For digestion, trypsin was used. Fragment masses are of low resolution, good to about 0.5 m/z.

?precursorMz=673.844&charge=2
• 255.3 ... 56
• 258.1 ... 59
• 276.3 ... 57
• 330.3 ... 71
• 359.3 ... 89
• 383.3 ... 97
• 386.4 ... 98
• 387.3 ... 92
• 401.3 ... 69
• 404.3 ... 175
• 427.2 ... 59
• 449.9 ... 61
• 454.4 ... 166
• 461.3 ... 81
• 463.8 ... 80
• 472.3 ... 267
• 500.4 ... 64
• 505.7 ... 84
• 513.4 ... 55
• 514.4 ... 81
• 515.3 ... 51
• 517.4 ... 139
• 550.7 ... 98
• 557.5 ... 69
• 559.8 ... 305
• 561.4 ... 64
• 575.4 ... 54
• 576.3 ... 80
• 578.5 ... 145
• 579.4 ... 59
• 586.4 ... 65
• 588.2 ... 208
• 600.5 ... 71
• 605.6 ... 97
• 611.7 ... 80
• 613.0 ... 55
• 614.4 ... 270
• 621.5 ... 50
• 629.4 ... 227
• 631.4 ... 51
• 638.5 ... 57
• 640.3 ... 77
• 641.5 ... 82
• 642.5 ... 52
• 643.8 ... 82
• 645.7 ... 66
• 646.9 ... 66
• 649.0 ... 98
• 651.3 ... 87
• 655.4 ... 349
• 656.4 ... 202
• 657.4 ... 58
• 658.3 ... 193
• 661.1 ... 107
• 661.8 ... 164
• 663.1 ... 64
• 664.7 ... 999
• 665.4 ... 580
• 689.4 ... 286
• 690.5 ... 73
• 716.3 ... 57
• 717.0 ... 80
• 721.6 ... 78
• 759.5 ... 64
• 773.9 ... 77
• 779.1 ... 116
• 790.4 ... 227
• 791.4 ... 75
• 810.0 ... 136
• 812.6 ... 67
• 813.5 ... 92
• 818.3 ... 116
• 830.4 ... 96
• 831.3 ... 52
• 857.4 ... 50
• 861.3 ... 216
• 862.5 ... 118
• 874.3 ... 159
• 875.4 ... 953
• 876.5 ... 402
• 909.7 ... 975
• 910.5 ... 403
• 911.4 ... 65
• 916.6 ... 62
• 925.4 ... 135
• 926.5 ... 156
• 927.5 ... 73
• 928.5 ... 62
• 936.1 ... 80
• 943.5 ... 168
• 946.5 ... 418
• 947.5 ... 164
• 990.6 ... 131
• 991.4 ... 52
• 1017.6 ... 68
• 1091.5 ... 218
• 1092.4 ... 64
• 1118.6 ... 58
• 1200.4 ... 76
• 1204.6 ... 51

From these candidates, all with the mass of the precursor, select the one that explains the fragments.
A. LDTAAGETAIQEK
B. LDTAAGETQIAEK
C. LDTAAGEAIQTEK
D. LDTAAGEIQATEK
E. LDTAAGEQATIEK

Option A. In terms of matched b and y ions, the counts are 19 for A, 15 for B, 14 for C, 14 for D and 15 for E.

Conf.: confident, 99%
Annotation: 664.7 precursor-H2O++ | 875.4 y8 | 946.5 y9 | 876.5 y8 isotope | 559.8 y11++ | 689.4 y6 | 472.3 b5 | 588.2 y5 | 658.3 b7 | 404.3 y3 | 943.5 b10 | 947.5 y9 isotope | 517.4 y4 | 925.4 b10-H2O | 818.3 y7 | 830.4 b9 | 640.3 b7-H2O | 690.5 y6 isotope | 330.3 b3 | 1017.6 y10 | 258.1 y2-H2O | 1118.6 y11 | 276.3 y2 | 831.3 b9 isotope | 857.4 y8-H2O